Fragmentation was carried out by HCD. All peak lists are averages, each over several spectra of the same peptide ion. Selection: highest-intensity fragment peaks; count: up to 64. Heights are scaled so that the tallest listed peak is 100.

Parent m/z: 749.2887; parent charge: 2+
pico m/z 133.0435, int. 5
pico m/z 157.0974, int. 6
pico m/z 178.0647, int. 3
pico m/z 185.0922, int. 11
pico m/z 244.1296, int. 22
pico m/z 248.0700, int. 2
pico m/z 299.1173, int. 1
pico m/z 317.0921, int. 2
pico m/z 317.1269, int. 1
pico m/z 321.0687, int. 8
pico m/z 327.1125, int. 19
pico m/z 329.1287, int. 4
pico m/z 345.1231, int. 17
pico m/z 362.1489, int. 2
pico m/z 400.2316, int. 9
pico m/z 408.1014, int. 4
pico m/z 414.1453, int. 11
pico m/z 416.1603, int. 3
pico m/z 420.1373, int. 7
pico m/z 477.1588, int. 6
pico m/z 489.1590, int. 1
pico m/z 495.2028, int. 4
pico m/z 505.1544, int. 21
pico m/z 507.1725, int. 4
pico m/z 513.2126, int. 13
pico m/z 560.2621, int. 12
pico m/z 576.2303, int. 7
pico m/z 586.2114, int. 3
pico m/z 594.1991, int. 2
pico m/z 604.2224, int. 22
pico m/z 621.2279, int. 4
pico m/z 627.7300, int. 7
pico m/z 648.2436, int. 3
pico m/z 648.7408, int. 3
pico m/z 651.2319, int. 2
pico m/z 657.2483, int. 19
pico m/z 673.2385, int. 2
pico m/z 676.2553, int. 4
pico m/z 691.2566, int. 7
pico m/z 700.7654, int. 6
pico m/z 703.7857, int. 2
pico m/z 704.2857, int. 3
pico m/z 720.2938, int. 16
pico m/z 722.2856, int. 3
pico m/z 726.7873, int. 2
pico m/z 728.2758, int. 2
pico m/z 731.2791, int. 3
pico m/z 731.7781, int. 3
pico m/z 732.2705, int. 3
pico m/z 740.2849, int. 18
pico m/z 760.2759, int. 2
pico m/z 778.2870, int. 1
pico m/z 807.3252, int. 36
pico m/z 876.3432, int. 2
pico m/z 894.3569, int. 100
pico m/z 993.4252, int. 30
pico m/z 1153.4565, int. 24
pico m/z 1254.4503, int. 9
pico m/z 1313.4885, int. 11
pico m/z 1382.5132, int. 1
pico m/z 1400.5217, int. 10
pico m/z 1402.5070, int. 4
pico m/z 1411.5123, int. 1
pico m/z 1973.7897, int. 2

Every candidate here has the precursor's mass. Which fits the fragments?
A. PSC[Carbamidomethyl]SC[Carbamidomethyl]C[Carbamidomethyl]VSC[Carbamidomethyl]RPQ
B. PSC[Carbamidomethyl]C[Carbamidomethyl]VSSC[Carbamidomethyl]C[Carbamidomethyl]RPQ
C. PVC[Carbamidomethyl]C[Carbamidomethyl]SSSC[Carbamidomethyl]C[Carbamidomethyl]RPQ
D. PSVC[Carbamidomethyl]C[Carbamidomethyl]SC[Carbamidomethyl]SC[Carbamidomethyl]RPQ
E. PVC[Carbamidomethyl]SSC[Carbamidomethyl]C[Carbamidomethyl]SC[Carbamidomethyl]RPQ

Select B (PSC[Carbamidomethyl]C[Carbamidomethyl]VSSC[Carbamidomethyl]C[Carbamidomethyl]RPQ). Matched b and y ions: 13 for A, 21 for B, 15 for C, 15 for D and 11 for E.

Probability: 99%
Peak annotations: [(244.1296, "y2"), (400.2316, "y3"), (560.2621, "y4"), (720.2938, "y5"), (807.3252, "y6"), (894.3569, "y7"), (993.4252, "y8"), (1153.4565, "y9"), (1313.4885, "y10"), (657.2483, "y10²⁺"), (1400.5217, "y11"), (700.7654, "y11²⁺"), (185.0922, "b2"), (345.1231, "b3"), (505.1544, "b4"), (604.2224, "b5"), (691.2566, "b6"), (778.2870, "b7"), (1254.4503, "b10"), (627.7300, "b10²⁺"), (676.2553, "b11²⁺"), (876.3432, "y7-H2O"), (648.2436, "y10-H2O²⁺"), (648.7408, "y10-NH3²⁺"), (1382.5132, "y11-H2O"), (327.1125, "b3-H2O"), (586.2114, "b5-H2O"), (673.2385, "b6-H2O"), (760.2759, "b7-H2O"), (157.0974, "a2"), (317.1269, "a3"), (477.1588, "a4"), (576.2303, "a5"), (740.2849, "parent-H2O²⁺"), (248.0700, "int. SC[Carbamidomethyl]"), (321.0687, "int. C[Carbamidomethyl]C[Carbamidomethyl]"), (408.1014, "int. SC[Carbamidomethyl]C[Carbamidomethyl]"), (420.1373, "int. C[Carbamidomethyl]C[Carbamidomethyl]V"), (507.1725, "int. SC[Carbamidomethyl]C[Carbamidomethyl]V"), (133.0435, "Imm-C(cam)")]